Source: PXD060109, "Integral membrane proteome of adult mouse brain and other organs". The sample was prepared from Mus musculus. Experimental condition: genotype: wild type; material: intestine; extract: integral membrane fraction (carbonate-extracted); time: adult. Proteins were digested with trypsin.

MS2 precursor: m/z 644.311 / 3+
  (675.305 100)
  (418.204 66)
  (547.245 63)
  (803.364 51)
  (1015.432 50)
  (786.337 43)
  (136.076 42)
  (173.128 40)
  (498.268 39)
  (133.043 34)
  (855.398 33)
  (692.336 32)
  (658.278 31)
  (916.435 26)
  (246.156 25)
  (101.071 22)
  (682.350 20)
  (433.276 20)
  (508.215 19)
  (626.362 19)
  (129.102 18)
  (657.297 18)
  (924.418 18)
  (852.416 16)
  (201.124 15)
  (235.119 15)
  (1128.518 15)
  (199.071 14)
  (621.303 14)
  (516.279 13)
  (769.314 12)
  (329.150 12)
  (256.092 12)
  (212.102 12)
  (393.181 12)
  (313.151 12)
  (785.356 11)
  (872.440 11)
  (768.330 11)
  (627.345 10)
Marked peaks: imm. Q = 101.07 | imm. Y = 136.08 | a2 = 173.13 | b2 = 201.12 | y6 = 682.35 | y8-CH4SO = 852.42 | y8 = 916.44
First choice: SLSSSSQGPALSM[Oxidation]SGSLYR [0.60]; alternatively anything else [0.40]
Apparently also in the isolation window: GSEPHLAYC[Carbamidomethyl]LQQEGDRA, charge 3, m/z 644.30; its peaks: y2 = 246.16 | y4 = 418.20 | b5 = 508.22 | y5 = 547.25 | b6 = 621.30 | y6 = 675.31 | b7 = 692.34 | y7 = 803.36 | b8 = 855.40 | b9 = 1015.43 | b10 = 1128.52